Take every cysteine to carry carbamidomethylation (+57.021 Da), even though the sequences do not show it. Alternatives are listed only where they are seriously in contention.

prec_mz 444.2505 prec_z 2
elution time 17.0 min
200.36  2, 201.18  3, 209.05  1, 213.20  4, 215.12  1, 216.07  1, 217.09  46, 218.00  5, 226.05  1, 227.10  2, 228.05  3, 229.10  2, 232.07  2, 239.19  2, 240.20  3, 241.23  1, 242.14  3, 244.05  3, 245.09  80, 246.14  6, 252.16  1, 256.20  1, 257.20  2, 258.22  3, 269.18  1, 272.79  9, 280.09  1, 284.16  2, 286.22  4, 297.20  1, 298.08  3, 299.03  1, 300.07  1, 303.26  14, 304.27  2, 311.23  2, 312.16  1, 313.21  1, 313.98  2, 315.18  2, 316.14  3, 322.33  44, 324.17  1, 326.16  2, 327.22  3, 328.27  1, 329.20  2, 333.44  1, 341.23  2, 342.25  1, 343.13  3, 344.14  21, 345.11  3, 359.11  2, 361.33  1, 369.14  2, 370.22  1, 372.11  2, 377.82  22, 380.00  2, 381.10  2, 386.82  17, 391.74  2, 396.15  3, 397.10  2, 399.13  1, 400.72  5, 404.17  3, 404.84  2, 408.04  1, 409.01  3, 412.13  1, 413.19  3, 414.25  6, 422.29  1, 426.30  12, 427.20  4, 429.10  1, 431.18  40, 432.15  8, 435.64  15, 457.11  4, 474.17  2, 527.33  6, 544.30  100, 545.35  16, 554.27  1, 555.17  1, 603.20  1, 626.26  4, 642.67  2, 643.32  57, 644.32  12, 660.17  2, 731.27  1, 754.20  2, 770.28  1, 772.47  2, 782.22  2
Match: DEVIKQR (confident, 99%)
Mods: none
Calculated mass: 886.4872 Da
Share of listed intensity explained: 74%
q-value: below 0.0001
Source protein: SPbeta prophage-derived uncharacterized transglycosylase YomI (yomI, O31976)
Location: 1174-1180
Organism: Bacillus subtilis
Precursor neutral mass: 886.486 Da
Residues whose order the peaks leave open: Q6-R7
What each peak is: a2 (217.09) | b2-H2O (227.10) | b2 (245.09) | y4^2+ (272.79) | y2-NH3 (286.22) | y2 (303.26) | a3 (316.14) | y5^2+ (322.33) | b3-H2O (326.16) | b3 (344.14) | y6-H2O^2+ (377.82) | y6^2+ (386.82) | y3-NH3 (414.25) | y3 (431.18) | y3 isotope (432.15) | b4 (457.11) | y4-NH3 (527.33) | y4 (544.30) | y4 isotope (545.35) | y5 (643.32) | y5 isotope (644.32) | y6 (772.47)

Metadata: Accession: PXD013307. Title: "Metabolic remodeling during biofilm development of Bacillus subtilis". Taxon: Bacillus subtilis subsp. subtilis NCIB 3610 = ATCC 6051 = DSM 10. Cell pellets lysed in 6 M guanidine HCl with heating, methanol precipitation, reduction/alkylation (TCEP/CAA) in urea, overnight trypsin digestion, Strata-X desalting; peptides analysed by nanoLC-MS/MS on Orbitrap instruments. The sample: strain: NCIB 3610; material: pellicle biofilm cells; time: 32 h. Proteins were subjected to digestion with trypsin. Fragmented using HCD. Fragment tolerance: 0.5 m/z.